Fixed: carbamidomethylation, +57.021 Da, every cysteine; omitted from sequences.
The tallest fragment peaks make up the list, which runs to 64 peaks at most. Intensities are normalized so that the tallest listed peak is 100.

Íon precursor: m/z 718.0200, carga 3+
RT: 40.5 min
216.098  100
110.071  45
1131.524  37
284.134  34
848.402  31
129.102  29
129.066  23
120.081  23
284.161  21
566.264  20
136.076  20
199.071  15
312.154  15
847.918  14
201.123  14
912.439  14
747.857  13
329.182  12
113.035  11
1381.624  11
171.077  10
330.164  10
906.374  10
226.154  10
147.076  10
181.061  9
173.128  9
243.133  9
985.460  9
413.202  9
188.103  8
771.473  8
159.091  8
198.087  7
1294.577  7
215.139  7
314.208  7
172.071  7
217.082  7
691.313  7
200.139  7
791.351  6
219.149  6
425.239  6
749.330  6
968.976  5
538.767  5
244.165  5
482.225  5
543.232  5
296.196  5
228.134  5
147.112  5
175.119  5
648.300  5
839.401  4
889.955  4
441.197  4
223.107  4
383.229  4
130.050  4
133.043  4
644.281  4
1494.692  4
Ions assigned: 147.076 is y1; 284.134 is y2; 543.232 is y4; 644.281 is y5; 791.351 is y6; 906.374 is y7; 1131.524 is y9; 566.264 is y9^2; 1294.577 is y10; 1381.624 is y11; 691.313 is y11^2; 1494.692 is y12; 747.857 is y12^2; 847.918 is y14^2; 912.439 is y15^2; 968.976 is y16^2; 216.098 is b2; 329.182 is b3; 129.066 is y1-H2O; 130.050 is y1-NH3; 839.401 is y14-NH3^2; 198.087 is b2-H2O; 199.071 is b2-NH3; 312.154 is b3-NH3; 441.197 is b4-NH3; 188.103 is a2; 173.128 is SI-CO internal; 200.139 is NL-CO internal; 201.123 is SI internal; 215.139 is LE-CO internal; 217.082 is ES internal; 226.154 is PK internal; 228.134 is NL internal; 243.133 is LE internal; 296.196 is SIL-H2O internal; 314.208 is SIL internal; 330.164 is LES internal; 749.330 is PKDFTC internal; 110.071 is H immonium; 120.081 is F immonium; 133.043 is C(cam) immonium; 136.076 is Y immonium
First choice: TNLESILSYPKDFTCVHQ (high)
Calculated mass: 2151.0307 Da; Precursor mass error: +3.5 ppm; Share of listed intensity explained: 74%; Backbone bonds with an ion: 13 of 17; From protein: Plasma protease C1 inhibitor (SERPING1, P05155); Species: Homo sapiens; Measured neutral mass: 2151.038 Da; Order not shown by the fragments: T1-N2, S5-I6, P10-K11, C15-V16

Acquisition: The sample is from Homo sapiens. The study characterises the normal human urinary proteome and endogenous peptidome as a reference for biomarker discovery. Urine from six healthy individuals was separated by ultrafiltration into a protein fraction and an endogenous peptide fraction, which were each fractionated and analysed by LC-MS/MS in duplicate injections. Sample conditions: material: urine; clinical group: healthy; extract: protein fraction (ultrafiltration retentate, digested); fraction: fraction 6; method: LC-MS/MS, Q Exactive. Ion dissociation was performed by HCD.